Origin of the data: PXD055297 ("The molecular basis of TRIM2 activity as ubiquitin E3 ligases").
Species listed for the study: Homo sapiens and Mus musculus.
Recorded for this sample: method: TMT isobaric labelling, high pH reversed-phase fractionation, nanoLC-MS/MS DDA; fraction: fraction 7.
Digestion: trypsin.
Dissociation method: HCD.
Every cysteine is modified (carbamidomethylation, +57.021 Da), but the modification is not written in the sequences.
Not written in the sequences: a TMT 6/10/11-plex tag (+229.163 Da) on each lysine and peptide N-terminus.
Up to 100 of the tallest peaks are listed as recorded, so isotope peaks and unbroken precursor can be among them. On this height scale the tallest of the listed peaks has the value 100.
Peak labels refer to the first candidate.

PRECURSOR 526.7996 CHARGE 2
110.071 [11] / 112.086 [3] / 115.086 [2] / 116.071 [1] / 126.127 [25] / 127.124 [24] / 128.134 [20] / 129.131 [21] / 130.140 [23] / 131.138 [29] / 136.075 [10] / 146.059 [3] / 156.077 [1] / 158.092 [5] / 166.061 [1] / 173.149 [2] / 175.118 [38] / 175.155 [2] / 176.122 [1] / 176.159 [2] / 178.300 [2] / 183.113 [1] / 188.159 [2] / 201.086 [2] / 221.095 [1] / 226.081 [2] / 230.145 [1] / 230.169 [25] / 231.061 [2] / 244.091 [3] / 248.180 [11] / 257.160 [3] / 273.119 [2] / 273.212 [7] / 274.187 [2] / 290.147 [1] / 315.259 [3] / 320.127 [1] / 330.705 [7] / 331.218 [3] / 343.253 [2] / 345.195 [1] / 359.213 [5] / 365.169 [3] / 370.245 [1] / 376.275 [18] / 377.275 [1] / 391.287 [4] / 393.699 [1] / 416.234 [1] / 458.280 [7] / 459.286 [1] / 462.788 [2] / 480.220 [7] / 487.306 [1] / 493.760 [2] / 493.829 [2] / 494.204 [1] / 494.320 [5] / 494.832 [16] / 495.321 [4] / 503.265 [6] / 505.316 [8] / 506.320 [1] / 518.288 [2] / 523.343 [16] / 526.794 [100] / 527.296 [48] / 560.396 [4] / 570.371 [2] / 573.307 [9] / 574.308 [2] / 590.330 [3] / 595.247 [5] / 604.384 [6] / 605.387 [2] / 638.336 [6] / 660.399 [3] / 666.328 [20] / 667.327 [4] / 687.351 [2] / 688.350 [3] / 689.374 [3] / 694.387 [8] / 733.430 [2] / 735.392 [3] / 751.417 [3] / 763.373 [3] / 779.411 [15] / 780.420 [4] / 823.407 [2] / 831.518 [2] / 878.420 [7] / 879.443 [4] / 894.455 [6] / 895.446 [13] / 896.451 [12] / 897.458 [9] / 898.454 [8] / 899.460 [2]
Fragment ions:
112.086: imm(R-NH3)
126.127: tag reporter
127.124: tag reporter
128.134: tag reporter
129.131: tag reporter
130.140: tag reporter
131.138: tag reporter
136.075: imm(Y)
158.092: y1-NH3
175.118: y1
176.122: y1 M+1
230.169: intact tag
257.160: y2-NH3
274.187: y2
331.218: a1
359.213: b1
370.245: y3-NH3
416.234: b2
503.265: b3
518.288: parent-NH3²⁺
638.336: a4
666.328: b4
667.327: b4 M+1
694.387: y6
751.417: a5
779.411: b5
780.420: b5 M+1
Possible identities:
1. EGSYLVR - 0.95
Elemental formula: C44[13C]4H78N11[15N]O14
Calculated mass: 1051.5865 Da
Matched intensity: 41%
Bond coverage: 6 of 6